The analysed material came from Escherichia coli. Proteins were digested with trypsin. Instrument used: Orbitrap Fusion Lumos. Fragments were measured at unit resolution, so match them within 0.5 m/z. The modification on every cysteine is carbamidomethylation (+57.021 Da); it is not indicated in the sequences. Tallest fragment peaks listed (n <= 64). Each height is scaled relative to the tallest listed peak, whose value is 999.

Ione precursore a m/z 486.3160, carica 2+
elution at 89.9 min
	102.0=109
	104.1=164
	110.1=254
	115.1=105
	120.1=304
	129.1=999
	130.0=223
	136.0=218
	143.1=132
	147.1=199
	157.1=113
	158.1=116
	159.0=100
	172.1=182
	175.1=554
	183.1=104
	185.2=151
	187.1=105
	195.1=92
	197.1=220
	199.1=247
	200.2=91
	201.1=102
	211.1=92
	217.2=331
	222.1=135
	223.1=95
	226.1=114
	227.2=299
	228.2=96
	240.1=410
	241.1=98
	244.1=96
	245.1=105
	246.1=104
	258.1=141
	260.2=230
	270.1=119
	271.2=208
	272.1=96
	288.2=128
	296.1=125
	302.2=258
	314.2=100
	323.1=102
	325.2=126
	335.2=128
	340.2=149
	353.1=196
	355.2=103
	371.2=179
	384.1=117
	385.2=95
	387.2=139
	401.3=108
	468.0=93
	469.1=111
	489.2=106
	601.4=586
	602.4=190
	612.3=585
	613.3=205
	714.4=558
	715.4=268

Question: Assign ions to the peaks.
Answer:
| m/z | ion |
|---|---|
| 102.0 | a1 |
| 175.1 | y1 |
| 240.1 | b2-H2O |
| 258.1 | b2 |
| 270.1 | y2-H2O |
| 288.2 | y2 |
| 371.2 | b3 |
| 401.3 | y3 |
| 601.4 | y5 |
| 602.4 | y5+i |
| 714.4 | y6 |
| 715.4 | y6+i |

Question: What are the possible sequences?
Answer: EKLLSLLR (confident)